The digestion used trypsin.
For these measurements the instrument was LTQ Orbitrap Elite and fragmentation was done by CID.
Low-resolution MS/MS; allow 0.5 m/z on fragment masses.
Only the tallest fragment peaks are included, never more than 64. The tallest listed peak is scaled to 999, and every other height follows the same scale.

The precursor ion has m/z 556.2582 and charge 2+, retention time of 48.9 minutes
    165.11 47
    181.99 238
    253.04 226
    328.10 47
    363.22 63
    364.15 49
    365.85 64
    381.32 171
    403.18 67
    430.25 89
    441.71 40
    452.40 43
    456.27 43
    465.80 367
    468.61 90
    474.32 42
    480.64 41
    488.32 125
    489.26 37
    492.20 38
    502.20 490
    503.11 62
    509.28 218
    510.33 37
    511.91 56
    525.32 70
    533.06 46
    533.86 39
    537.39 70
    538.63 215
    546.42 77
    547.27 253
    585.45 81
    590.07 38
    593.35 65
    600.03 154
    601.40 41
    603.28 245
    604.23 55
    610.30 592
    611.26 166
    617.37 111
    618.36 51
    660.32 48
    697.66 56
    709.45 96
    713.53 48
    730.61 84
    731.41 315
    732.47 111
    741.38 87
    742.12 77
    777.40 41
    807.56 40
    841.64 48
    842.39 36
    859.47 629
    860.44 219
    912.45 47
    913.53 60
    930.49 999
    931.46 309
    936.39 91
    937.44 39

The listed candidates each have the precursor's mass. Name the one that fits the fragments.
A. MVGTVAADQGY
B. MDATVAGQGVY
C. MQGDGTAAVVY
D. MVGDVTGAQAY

D fits best. How many b and y ions match? 3 for A, 3 for B, 5 for C and 14 for D.

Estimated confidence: 99%
Annotation: 181.99 is y_1, 253.04 is y_2, 381.32 is y_3, 509.28 is y_5, 610.30 is y_6, 709.45 is y_7, 403.18 is b_4, 502.20 is b_5, 603.28 is b_6, 660.32 is b_7, 731.41 is b_8, 859.47 is b_9, 930.49 is b_10, 165.11 is y_1-NH3, 363.22 is y_3-H2O, 492.20 is y_5-NH3, 593.35 is y_6-NH3, 842.39 is b_9-NH3, 912.45 is b_10-H2O, 913.53 is b_10-NH3, 474.32 is a_5, 547.27 is parent-H2O 2+, 503.11 is b_5 isotope, 510.33 is y_5 isotope, 604.23 is b_6 isotope, 611.26 is y_6 isotope, 732.47 is b_8 isotope, 860.44 is b_9 isotope, 931.46 is b_10 isotope